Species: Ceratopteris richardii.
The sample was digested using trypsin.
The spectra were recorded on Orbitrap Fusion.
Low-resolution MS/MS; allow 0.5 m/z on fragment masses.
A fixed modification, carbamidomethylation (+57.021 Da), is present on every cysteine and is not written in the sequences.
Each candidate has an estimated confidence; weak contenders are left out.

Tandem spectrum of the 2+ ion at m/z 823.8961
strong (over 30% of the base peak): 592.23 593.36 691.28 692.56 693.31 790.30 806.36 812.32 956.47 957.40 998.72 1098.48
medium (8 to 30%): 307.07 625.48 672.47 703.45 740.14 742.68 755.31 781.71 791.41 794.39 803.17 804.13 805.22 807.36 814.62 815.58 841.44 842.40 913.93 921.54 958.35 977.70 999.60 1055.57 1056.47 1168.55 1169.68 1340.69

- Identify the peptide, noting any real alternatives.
  (-17.03)-QGPVNLVDGNTYVCK [99%]

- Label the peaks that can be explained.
  307.07 is y2 +CK, 841.44 is y7, 956.47 is y8 +D, 1055.57 is y9 +V, 1168.55 is y10 +L, 740.14 is y13++ +PVN, 592.23 is b6, 806.36 is b8 +VD, 977.70 is b10 +GN, 1340.69 is b13 +TYV, 691.28 is b7 or y12++, 593.36 is b6 iso1, 807.36 is b8 iso1, 957.40 is y8 iso1, 1056.47 is y9 iso1